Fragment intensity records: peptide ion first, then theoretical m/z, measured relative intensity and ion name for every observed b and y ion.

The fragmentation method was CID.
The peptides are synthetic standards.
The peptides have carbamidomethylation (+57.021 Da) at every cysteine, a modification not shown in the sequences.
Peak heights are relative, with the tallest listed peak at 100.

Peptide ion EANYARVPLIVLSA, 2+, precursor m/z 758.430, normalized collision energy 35
290.171	4	y3+
389.239	7	y4+
484.319	1	y9++
502.324	2	y5+
549.230	4	b5+
564.314	17	b10++
613.848	93	b11++
615.408	3	y6+
670.390	91	b12++
693.909	2	y13++
705.331	25	b6+
712.460	19	y7+
713.906	100	b13++
804.400	23	b7+
811.529	2	y8+
901.453	1	b8+
967.630	2	y9+
1014.537	5	b9+
1038.667	2	y10+
1127.621	34	b10+
1226.689	24	b11+
1339.773	1	b12+

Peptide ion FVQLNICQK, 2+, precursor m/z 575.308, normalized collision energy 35
247.144	28	b2+
275.171	6	y2+
331.668	4	y5++
375.203	45	b3+
388.210	2	y6++
435.202	54	y3+
452.239	79	y7++
488.287	30	b4+
548.286	54	y4+
602.330	10	b5+
662.329	68	y5+
715.414	18	b6+
775.413	61	y6+
875.444	6	b7+
903.472	100	y7+
1002.540	2	y8+
1003.503	12	b8+

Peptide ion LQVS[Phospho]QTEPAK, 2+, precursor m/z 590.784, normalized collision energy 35
218.150	3	y2+
242.150	63	b2+
315.203	100	y3+
337.179	2	y6++
341.218	23	b3+
444.245	24	y4+
470.213	11	y8++
508.217	4	b4+
534.242	16	y9++
545.293	27	y5+
636.275	4	b5+
673.352	6	y6+
737.323	11	b6+
840.350	33	y7+
866.366	31	b7+
939.418	73	y8+
963.418	2	b8+
1034.455	6	b9+

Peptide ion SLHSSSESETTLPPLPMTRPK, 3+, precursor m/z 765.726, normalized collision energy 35
338.182	4	b3+
365.207	2	y6++
400.267	1	y3+
425.214	2	b4+
470.276	3	y8++
472.701	2	b9++
501.314	2	y4+
512.246	3	b5+
518.802	100	y9++
523.225	2	b10++
573.749	2	b11++
575.344	6	y10++
599.278	2	b6+
625.868	3	y11++
632.355	4	y5+
676.392	6	y12++
678.818	8	b13++
727.344	4	b14++
728.321	9	b7+
729.408	32	y6+
740.913	4	y13++
783.886	2	b15++
784.429	7	y14++
815.353	1	b8+
832.412	2	b16++
842.492	3	y7+
892.467	12	y16++
897.933	2	b17++
935.983	9	y17++
939.544	26	y8+
944.396	10	b9+
948.456	3	b18++
979.499	43	y18++
1026.507	3	b19++
1036.597	99	y9+
1045.443	3	b10+
1048.028	10	y19++
1146.491	7	b11+
1149.681	3	y10+
1250.729	2	y11+
1259.575	32	b12+

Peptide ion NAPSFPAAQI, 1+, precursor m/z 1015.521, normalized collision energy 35
499.287	54	y5+
517.241	1	b5+
646.356	10	y6+
685.330	3	b7+
756.367	10	b8+
830.441	100	y8+
884.426	20	b9+
901.478	7	y9+